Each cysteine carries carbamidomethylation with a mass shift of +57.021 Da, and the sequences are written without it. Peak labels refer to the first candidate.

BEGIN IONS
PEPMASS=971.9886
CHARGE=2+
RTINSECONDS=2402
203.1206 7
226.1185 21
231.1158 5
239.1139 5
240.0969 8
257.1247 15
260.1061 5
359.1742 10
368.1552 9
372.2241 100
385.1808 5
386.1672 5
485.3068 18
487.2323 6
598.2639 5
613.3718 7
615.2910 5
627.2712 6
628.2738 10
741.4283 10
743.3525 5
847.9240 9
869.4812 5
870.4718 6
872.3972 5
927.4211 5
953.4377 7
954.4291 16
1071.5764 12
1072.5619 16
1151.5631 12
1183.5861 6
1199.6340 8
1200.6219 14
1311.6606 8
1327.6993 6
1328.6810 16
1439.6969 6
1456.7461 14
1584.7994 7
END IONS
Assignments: y_3 (372.2241); int. PQ (226.1185); y_4 (485.3068); y_11 (1328.6810); int. QQ (257.1247); y_12 (1456.7461); y_10 (1200.6219); y_9 (1071.5764); y_6 (741.4283); b_3 (359.1742); y_14-H2O^2+ (847.9240); y_11-NH3 (1311.6606); a_2 (203.1206); y_5 (613.3718); y_13 (1584.7994); b_4 (487.2323); y_10-NH3 (1183.5861); y_12-NH3 (1439.6969); b_7 (872.3972); int. QQQ (385.1808); b_6 (743.3525); b_5 (615.2910); b_2 (231.1158); y_7 (869.4812); int. MQ (260.1061); b_5-NH3 (598.2639); int. QQQ[Deamidated] (386.1672)
Suggested sequence: VMQQQQQ[Deamidated]TTQQQLPQK (50%) or VMQQQQQTTQ[Deamidated]QQLPQK (45%)
Same sequence; the site is what is uncertain.
Taxon: Homo sapiens; Observed mass: 1941.963 Da

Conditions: Species: Homo sapiens. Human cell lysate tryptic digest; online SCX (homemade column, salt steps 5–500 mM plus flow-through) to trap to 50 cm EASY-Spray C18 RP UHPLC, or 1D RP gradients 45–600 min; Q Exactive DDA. Sample details: run type: fraction series; material: cell lysate tryptic digest; method: 2D SCX-RP UHPLC-MS/MS, long gradients; fraction: SCX 20 mM salt step. Digestion: trypsin. How were the ions fragmented? By HCD.